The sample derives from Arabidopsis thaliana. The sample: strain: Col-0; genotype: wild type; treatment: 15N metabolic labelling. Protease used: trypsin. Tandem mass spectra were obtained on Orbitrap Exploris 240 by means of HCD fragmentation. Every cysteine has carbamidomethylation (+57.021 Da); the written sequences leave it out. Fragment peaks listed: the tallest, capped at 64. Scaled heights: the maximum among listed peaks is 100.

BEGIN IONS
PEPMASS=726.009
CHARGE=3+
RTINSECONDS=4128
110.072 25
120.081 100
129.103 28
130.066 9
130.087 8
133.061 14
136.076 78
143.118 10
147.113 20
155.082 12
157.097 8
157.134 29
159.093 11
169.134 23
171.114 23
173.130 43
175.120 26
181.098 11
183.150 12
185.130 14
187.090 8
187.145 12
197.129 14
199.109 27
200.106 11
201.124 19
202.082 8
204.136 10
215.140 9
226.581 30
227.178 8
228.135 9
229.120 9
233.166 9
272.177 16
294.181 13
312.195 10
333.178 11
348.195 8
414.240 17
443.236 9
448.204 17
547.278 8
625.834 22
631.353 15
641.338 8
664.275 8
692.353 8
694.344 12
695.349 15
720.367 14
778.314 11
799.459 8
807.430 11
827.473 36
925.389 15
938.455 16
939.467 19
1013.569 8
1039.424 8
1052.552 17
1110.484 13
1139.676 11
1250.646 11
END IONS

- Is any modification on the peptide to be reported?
  No modifications to list.

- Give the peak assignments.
  175.12	y1 +R
664.28	y5
778.31	y6 +N
925.39	y7 +F
1039.42	y8 +N
1110.48	y9 +A
185.13	b2 +AL
348.20	b3 +Y
720.37	b7
157.13	a2
120.08	imm. F
136.08	imm. Y

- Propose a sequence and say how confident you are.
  {"ALYMALGFAQANFNNDMER": 0.99}

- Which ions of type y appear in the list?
  y1, y5, y6, y7, y8 and y9.